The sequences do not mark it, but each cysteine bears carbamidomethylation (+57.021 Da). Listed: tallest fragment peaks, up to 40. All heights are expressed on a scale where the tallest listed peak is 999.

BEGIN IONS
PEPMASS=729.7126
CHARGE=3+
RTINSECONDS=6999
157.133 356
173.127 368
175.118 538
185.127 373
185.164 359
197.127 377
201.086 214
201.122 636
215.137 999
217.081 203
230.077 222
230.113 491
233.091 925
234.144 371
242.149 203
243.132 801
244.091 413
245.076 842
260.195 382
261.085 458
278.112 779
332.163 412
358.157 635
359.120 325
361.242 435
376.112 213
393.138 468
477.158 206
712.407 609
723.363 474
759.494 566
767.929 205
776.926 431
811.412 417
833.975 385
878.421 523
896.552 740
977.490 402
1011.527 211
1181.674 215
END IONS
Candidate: YNDELELEDAVHTALLTLK - 99%
Modified residues: none
Share of listed intensity explained: 36%
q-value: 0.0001
Protein match: Proteasome subunit alpha type (PANT1444_LOCUS12898, A0A7S0EX38)
Species: Phaeocystis antarctica
Observed mass: 2186.116 Da
Order taken from the database: Y1-N2, E4-L5, L7-E8, D9-V11, T13-L16, L18-K19
Peak identities:
- y2+, 260.195
- b2-NH3+, 261.085
- b2+, 278.112
- int. DEL, 358.157
- int. NDE, 359.120
- y3+, 361.242
- b3-NH3+, 376.112
- b3+, 393.138
- y13++, 712.407
- y7+, 759.494
- y14-H2O++, 767.929
- y14++, 776.926
- y8+, 896.552
- y11+, 1181.674

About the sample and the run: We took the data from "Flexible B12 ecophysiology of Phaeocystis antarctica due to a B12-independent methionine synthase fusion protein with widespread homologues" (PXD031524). In terms of species, the sample is from Phaeocystis antarctica. The proteins had been digested by trypsin. Acquisition instrument: Q Exactive.